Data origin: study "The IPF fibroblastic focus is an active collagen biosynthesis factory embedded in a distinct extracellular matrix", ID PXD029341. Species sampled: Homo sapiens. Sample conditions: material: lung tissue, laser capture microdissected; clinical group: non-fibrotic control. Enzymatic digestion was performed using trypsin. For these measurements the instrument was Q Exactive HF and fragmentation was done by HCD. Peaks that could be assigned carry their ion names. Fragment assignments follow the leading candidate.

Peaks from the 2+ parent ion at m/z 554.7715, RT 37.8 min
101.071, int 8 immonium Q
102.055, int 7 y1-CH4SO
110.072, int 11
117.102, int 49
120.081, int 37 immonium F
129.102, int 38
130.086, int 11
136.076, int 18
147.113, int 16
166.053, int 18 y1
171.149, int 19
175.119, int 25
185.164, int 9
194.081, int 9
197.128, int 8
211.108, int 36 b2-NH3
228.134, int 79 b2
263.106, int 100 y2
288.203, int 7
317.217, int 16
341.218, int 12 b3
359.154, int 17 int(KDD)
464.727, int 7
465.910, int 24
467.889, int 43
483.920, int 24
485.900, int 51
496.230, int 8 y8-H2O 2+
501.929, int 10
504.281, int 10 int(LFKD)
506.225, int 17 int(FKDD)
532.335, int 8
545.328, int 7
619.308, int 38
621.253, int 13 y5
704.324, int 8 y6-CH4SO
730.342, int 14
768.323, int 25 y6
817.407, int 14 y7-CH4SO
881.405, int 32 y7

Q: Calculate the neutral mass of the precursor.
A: Neutral mass = 2 × (m/z − 1.00728) = 1107.528 Da.

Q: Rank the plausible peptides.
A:
* VQLFKDDPM[+15.9949] | 98%

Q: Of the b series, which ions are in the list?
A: b2 and b3.

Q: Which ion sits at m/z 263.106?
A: Ion: y2. m/z: 263.106. Corresponds to the last 2 residues (PM), charge 1+.